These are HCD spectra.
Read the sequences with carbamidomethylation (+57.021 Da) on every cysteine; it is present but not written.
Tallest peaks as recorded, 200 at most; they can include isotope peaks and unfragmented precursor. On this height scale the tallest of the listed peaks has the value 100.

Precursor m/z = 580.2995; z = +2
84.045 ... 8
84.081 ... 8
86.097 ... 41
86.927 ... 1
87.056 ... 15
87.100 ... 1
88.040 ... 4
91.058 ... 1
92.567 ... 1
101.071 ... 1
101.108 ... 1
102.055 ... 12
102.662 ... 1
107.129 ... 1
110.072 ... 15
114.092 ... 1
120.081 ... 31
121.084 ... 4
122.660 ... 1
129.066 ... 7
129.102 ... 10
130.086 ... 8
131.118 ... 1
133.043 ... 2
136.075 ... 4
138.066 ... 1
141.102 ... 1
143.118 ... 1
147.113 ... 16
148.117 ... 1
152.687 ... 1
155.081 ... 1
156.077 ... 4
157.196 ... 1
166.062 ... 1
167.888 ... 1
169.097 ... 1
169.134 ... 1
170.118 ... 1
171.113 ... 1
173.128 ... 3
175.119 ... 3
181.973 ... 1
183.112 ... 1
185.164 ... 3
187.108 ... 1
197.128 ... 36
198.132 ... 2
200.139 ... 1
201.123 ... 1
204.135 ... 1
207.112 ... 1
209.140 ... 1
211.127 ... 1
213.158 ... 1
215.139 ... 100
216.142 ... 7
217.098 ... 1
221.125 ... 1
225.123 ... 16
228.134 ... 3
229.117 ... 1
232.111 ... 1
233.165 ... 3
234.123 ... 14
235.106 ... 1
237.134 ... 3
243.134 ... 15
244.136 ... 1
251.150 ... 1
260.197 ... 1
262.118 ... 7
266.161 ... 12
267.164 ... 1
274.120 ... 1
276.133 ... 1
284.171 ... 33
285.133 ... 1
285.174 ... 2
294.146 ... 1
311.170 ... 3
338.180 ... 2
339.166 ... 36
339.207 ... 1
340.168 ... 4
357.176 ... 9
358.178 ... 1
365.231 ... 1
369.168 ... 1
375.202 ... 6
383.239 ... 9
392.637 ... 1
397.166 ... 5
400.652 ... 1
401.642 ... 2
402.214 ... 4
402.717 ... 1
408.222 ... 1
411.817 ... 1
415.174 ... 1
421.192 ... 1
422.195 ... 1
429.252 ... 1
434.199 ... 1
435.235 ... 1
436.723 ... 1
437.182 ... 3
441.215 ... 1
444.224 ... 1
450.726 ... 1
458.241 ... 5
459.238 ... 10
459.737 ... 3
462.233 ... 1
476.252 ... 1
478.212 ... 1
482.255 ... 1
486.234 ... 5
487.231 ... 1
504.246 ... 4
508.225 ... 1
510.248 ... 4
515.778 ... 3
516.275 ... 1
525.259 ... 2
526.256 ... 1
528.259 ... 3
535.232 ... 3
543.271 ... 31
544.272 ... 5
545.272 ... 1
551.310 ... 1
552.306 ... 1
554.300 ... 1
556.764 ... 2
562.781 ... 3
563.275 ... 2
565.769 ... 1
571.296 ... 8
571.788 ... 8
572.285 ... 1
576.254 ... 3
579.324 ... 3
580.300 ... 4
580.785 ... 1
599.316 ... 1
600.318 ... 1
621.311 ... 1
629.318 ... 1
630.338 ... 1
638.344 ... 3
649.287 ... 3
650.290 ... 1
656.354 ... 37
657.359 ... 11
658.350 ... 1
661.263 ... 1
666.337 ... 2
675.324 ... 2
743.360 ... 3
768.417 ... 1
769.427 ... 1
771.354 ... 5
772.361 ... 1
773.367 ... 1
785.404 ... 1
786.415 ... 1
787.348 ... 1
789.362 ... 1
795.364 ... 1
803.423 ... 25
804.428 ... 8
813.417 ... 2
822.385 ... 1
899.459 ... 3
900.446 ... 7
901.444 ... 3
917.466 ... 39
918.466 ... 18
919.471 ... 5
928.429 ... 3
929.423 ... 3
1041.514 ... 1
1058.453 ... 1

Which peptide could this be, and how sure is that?
EINFLCVHK 0.99

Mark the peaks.
215.139,a2
86.097,imm(L/I)
917.466,y7
656.354,y5
339.166,b3-H2O
284.171,y2
543.271,y4
120.081,imm(F)
803.423,y6
918.466,y7 isotope
147.113,y1
225.123,b2-H2O
87.056,imm(N)
243.134,b2
110.072,imm(H)
234.123,NF-CO internal
266.161,y2-H2O
102.055,a1
657.359,y5 isotope
459.238,y7^2
129.102,y1-H2O
383.239,y3
357.176,b3
84.045,imm(E-H2O)
571.788,precursor-NH3^2
84.081,imm(K-NH3)
804.428,y6 isotope
130.086,y1-NH3
571.296,precursor-H2O^2
900.446,y7-NH3
216.142,a2 isotope
262.118,NF internal
375.202,INF internal
486.234,b4-H2O
919.471,y7 2nd isotope
544.272,y4 isotope
397.166,CVH internal
121.084,imm(F) isotope
510.248,LCVH internal
402.214,y6^2
340.168,b3-H2O isotope
580.300,precursor^2
504.246,b4
237.134,VH internal
459.737,y7^2 isotope
535.232,NFLC internal
228.134,IN internal
901.444,y7-NH3 isotope
515.778,y8^2
285.174,y2 isotope
133.043,imm(C(cam))
525.259,y4-H2O
200.139,IN-CO internal
599.316,b5-H2O
421.192,FLC internal
358.178,b3 isotope
450.726,y7-NH3^2
244.136,b2 isotope
101.108,imm(K)
516.275,y8^2 isotope
209.140,VH-CO internal
572.285,precursor-NH3^2 isotope
476.252,a4
87.100,imm(L/I) isotope
365.231,y3-H2O
267.164,y2-H2O isotope
274.120,LC internal
402.717,y6^2 isotope
600.318,b5-H2O isotope
545.272,y4 2nd isotope
422.195,FLC internal isotope
148.117,y1 isotope

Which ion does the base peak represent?
That's a2 at m/z 215.139, in other words the first 2 residues (EI), charge 1+, minus CO.

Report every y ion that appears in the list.
y1, y2, y3, y4, y5, y6, y7 and y8.